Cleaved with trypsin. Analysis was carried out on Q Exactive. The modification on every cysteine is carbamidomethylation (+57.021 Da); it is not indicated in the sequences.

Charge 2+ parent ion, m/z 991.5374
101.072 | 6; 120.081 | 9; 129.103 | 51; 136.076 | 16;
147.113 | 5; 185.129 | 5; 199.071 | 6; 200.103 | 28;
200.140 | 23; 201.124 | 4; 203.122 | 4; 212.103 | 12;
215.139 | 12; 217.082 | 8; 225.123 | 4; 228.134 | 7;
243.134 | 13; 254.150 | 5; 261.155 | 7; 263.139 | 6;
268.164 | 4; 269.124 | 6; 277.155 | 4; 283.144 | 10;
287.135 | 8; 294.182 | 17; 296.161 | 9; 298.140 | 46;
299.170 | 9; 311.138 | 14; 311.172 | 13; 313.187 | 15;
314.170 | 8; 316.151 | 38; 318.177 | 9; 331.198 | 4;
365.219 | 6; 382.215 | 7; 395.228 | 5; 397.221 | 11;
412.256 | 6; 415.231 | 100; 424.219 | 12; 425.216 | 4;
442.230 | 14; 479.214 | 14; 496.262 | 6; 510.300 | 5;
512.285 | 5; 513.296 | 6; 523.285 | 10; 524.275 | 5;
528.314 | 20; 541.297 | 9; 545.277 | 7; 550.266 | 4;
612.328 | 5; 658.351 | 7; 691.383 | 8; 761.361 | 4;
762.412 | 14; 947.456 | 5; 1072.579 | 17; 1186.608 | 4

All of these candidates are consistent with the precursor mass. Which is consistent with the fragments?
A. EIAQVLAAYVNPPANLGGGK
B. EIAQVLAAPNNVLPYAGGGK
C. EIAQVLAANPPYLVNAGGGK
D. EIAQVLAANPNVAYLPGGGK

EIAQVLAANPNVAYLPGGGK, option D. Compare the matched b and y ions: 9 for A, 9 for B, 9 for C and 13 for D.

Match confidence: confident
Fragment annotation:
ion	m/z
y1	147.113
y3	261.155
y4	318.177
y5	415.231
y6	528.314
y7	691.383
y8	762.412
y11	1072.579
y12	1186.608
b2	243.134
b3	314.170
b4	442.230
b5	541.297
y1-H2O	129.103
b2-H2O	225.123
b3-H2O	296.161
b4-H2O	424.219
b5-H2O	523.285
b5-NH3	524.275
a2	215.139
internal PGG	212.103
internal LPG	268.164
internal PGGG	269.124
internal AQV	299.170
internal PNV	311.172
internal IAQ	313.187
internal IAQV	412.256
internal NPNV	425.216
internal PNVAYL	658.351
imm Q	101.072
imm Y	136.076